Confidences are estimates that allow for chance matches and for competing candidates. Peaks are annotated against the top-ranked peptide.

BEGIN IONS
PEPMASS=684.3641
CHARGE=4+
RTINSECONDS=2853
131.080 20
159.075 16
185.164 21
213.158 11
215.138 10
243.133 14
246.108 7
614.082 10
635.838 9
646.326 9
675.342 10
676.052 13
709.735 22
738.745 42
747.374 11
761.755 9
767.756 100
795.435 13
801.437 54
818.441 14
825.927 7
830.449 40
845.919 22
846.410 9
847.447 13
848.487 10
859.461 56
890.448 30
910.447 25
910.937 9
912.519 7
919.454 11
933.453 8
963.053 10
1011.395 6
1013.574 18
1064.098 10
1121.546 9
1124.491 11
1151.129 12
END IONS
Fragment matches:
131.080,a2
159.075,b2
246.108,b3
676.052,y19(3+)
709.735,y20(3+)
738.745,y21(3+)
767.756,y22(3+)
801.437,y23(3+)
830.449,y24(3+)
859.461,y25(3+)
912.519,y17(2+)
963.053,y18(2+)
1013.574,y19(2+)
1064.098,y20(2+)
1151.129,y22(2+)
Proposed sequence: SASSTSSTTTGAPRPAPLSLRPTVYTK
Estimated probability: 90%
Molecular formula: C117H196N34O41; Theoretical neutral mass: 2733.4297 Da; Precursor error: -0.9 ppm; Explained intensity: 58%; Cleavages seen: 9 of 26; Protein match: histone acetyltransferase (AAT19DRAFT_11170, A0A2S9ZXG8); Protein positions: 432-458; Organism: Rhodotorula toruloides; Precursor neutral mass: 2733.427 Da

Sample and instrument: The study's record names Yarrowia lipolytica and Rhodotorula toruloides. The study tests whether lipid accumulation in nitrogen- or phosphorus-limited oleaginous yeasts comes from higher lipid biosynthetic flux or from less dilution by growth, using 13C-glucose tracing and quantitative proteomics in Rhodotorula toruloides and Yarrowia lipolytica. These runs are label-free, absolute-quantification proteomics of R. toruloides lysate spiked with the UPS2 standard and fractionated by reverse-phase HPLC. Protease used: trypsin. Fragmentation technique: HCD.